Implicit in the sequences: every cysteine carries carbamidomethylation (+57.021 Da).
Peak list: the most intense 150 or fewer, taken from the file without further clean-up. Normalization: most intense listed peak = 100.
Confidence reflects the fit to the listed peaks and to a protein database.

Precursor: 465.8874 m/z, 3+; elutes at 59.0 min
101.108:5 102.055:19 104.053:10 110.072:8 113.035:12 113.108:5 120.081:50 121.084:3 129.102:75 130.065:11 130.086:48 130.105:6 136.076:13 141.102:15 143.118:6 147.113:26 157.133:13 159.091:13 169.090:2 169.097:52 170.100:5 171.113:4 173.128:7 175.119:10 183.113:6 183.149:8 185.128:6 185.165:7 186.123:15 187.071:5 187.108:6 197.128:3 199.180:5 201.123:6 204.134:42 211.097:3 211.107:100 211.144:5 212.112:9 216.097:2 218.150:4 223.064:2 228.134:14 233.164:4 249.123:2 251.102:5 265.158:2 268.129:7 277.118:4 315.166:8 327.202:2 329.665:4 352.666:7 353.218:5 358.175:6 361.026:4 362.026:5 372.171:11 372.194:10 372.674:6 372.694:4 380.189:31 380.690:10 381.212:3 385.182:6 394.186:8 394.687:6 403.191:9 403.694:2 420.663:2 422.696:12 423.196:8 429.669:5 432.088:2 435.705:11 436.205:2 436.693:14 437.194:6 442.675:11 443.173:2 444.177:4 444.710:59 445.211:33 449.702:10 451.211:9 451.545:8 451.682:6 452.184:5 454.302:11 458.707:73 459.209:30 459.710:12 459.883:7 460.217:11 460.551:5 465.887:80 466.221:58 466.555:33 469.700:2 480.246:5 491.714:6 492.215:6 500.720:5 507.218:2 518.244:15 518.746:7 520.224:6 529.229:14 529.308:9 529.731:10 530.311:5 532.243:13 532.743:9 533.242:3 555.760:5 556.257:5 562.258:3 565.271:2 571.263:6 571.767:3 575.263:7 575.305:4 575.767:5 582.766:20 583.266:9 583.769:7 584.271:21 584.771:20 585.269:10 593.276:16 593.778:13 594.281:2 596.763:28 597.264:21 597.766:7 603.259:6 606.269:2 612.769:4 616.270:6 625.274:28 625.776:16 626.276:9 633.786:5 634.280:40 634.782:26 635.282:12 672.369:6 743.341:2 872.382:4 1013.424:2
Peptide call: DWDRLETFDAK
Est. probability: 75%
Competing matches: nothing close
Precursor neutral mass: 1394.640 Da
Ions assigned: y1 = 147.113, y2 = 218.150, y4 = 480.246, b7 2+ = 458.707, b8 2+ = 532.243, b10 2+ = 625.274, y1-H2O = 129.102, y1-NH3 = 130.086, y2-NH3 = 201.123, y3-H2O = 315.166, b7-H2O 2+ = 449.702, b10-H2O 2+ = 616.270, precursor-H2O 3+ = 459.883, precursor 3+ = 465.887, imm K = 101.108, imm E = 102.055, imm F = 120.081, imm W = 159.091, imm F iso1 = 121.084, y1-H2O iso1 = 130.105, b7 2+ iso1 = 459.209, b7 2+ iso2 = 459.710, precursor-H2O 3+ iso1 = 460.217, precursor-H2O 3+ iso2 = 460.551, precursor 3+ iso1 = 466.221, precursor 3+ iso2 = 466.555, b8 2+ iso1 = 532.743, b8 2+ iso2 = 533.242, b10 2+ iso1 = 625.776, b10 2+ iso2 = 626.276

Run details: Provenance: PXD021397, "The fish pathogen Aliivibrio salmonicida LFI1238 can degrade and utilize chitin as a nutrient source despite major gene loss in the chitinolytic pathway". Sample species: Aliivibrio salmonicida LFI1238. Conditions of this sample: strain: LFI1238; medium: minimal medium with 1% beta-chitin as sole carbon source; time: mid-exponential phase. The digest was prepared with trypsin. The peptide ions were fragmented by HCD; the mass spectrometer was Q Exactive.